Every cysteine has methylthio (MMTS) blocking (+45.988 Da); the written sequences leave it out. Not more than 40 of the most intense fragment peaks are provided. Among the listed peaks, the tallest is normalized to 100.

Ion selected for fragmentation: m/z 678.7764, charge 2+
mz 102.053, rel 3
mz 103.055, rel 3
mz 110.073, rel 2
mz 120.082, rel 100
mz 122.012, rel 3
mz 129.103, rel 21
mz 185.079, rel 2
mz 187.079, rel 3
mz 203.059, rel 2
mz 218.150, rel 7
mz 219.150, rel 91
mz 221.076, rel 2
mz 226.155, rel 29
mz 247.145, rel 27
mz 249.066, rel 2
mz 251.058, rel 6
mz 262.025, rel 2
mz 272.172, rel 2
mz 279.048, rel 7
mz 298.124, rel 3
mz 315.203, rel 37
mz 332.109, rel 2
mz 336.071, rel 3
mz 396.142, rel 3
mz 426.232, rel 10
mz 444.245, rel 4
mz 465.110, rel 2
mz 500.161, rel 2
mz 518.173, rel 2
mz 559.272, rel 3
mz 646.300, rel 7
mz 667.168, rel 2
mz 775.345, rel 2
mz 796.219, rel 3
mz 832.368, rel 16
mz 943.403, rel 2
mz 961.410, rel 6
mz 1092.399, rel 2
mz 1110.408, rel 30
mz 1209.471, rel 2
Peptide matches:
1) FVCEGESDEPKA	99%
Molecular formula: C56H85N13O22S2
Monoisotopic mass: 1355.5374 Da
Cleavages seen: 10 of 11
Order not shown by the fragments: K11-A12
Ions assigned: imm F = 120.082, y2 = 218.150, a2 = 219.150, PK internal = 226.155, b2 = 247.145, CE internal = 279.048, y3 = 315.203, ESD internal = 332.109, CEG internal = 336.071, b3 = 396.142, y4-H2O = 426.232, y4 = 444.245, CEGE internal = 465.110, y5 = 559.272, y6 = 646.300, y7 = 775.345, y8 = 832.368, y9-H2O = 943.403, y9 = 961.410, y10-H2O = 1092.399, y10 = 1110.408, y11 = 1209.471

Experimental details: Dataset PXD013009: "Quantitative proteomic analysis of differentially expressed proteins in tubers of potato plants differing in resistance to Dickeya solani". The sample was obtained from Solanum tuberosum. The sample: material: tuber tissue. Proteins were digested with trypsin. For these measurements the instrument was Q Exactive.